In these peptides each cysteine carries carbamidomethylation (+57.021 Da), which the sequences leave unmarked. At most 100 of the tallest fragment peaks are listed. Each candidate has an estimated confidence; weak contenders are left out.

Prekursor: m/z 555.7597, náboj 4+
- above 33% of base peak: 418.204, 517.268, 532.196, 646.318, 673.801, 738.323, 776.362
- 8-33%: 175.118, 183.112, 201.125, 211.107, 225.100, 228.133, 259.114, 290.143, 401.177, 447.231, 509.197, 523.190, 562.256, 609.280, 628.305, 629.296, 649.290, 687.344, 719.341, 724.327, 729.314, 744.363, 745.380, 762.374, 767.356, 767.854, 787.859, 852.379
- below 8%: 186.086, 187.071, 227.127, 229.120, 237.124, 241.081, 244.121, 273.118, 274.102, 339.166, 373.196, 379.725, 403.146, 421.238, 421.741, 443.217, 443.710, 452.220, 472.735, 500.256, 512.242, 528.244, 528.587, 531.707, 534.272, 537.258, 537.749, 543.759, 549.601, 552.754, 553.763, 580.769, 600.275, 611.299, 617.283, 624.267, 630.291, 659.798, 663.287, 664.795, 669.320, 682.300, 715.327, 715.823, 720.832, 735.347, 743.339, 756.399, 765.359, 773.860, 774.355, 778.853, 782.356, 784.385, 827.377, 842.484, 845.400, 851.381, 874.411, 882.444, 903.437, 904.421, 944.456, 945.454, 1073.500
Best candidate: [+42.0106]-AEEHHKAVESGEEVEVQDR
ID confidence: near certain, 99%
Calculated mass: 2219.0091 Da
Precursor mass error: +0.3 ppm
Share of listed intensity explained: 55%
Bond coverage: 14 of 18
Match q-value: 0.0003
Precursor neutral mass: 2219.010 Da
Order not shown by the fragments: A1-H4, H5-K6
Peak labels:
y1: 175.118
y2: 290.143
y3: 418.204
y4: 517.268
y5: 646.318
y6: 745.380
y6++: 373.196
y7: 874.411
b4: 509.197
b6: 774.355
b7: 845.400
b8: 944.456
b8++: 472.735
b9: 1073.500
b9++: 537.258
b10++: 580.769
b11++: 609.280
b12++: 673.801
b13++: 738.323
b14++: 787.859
b15++: 852.379
y2-NH3: 273.118
y3-NH3: 401.177
y4-NH3: 500.256
y5-H2O: 628.305
y5-NH3: 629.296
y13-NH3++: 715.327
b7-H2O: 827.377
b9-H2O++: 528.244
b11-H2O++: 600.275
b12-H2O++: 664.795
b13-H2O++: 729.314
b14-H2O++: 778.853
int. GE: 187.071
int. ESG: 274.102
int. ESGE: 403.146
b8 M+1: 945.454
Likely also present: INTDRGVM[+15.9949]ISDGQSR (3+, m/z 555.61): b2 228.133, y4 447.231, y5 562.256, y6 649.290, b7 756.399, y7 762.374, b8 903.437

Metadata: Organism(s): Musa AAB Group. enzyme=trypsin. Which instrument? Q Exactive.